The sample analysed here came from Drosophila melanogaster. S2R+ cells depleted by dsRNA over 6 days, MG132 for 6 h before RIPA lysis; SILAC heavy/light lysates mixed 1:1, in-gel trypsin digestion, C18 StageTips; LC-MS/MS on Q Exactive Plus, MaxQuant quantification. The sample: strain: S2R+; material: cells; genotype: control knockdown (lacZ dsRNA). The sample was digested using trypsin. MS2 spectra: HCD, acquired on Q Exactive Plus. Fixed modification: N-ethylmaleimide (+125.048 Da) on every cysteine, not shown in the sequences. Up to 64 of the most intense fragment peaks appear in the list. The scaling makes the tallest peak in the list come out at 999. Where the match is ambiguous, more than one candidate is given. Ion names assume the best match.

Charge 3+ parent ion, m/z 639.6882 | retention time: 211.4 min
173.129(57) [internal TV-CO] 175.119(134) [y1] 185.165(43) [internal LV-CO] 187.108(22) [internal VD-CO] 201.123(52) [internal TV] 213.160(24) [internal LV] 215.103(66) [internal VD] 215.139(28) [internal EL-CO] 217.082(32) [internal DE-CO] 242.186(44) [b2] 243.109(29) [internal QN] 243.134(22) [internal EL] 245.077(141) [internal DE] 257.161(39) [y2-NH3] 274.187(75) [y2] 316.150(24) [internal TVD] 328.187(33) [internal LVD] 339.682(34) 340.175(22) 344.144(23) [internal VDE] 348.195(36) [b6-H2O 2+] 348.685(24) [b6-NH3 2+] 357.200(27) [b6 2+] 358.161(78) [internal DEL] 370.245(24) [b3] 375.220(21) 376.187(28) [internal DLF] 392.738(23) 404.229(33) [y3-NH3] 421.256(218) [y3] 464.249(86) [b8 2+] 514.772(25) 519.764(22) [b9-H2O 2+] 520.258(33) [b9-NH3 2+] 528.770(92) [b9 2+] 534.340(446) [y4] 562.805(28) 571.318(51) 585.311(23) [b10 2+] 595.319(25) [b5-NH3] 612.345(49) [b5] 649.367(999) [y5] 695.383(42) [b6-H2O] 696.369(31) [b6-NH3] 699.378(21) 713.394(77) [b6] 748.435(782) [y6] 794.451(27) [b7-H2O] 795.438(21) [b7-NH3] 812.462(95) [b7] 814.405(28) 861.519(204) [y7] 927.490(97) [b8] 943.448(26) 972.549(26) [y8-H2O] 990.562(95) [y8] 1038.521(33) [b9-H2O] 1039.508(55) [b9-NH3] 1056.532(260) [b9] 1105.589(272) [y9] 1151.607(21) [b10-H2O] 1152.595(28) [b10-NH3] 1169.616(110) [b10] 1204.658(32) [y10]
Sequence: IKQNQTVDELVDLFVR (prob. 98%)
Modifications: none
Monoisotopic mass: 1916.0367 Da
Explained intensity: 95%
Bonds covered: 13 of 15
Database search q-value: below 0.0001
Species: Drosophila melanogaster
Measured neutral mass: 1916.043 Da